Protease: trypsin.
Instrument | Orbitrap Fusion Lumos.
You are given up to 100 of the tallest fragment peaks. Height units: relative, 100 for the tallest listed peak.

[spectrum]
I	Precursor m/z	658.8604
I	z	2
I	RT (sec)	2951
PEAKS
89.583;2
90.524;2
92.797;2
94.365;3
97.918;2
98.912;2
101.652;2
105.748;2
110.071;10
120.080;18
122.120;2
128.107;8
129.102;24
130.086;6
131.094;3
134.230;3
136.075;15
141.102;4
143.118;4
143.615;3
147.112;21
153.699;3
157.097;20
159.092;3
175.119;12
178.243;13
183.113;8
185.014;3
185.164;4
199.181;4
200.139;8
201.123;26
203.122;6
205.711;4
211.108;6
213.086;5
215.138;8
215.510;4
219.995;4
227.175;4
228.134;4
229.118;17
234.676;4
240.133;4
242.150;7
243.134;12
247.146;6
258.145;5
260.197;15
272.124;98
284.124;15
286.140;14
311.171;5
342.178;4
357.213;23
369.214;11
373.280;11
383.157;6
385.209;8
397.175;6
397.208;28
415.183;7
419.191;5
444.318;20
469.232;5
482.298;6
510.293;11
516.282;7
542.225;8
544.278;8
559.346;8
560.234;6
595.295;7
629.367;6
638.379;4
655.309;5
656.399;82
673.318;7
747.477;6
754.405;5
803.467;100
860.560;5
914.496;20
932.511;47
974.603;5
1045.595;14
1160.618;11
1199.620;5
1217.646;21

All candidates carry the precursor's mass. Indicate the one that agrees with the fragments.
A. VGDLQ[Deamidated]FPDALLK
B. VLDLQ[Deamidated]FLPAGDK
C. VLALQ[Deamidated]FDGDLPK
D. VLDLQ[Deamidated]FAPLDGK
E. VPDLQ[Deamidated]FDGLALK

Candidate A.

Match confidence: almost certain, 99%
Fragment assignments: imm F 120.080, a2 129.102, y1-NH3 130.086, y1 147.112, b2 157.097, internal LL-CO 199.181, internal DL-CO 201.123, internal PD 213.086, internal LQ[Deamidated]-CO 215.138, internal LL 227.175, internal DL 229.118, internal LQ[Deamidated] 243.134, y2 260.197, b3 272.124, internal PDA 284.124, internal GDL 286.140, a4 357.213, y3 373.280, b4 385.209, internal PDAL 397.208, internal GDLQ[Deamidated] 415.183, y4 444.318, internal PDALL 510.293, y5 559.346, y6 656.399, y7 803.467, y8-H2O 914.496, y8 932.511, y9 1045.595, y10 1160.618, y11 1217.646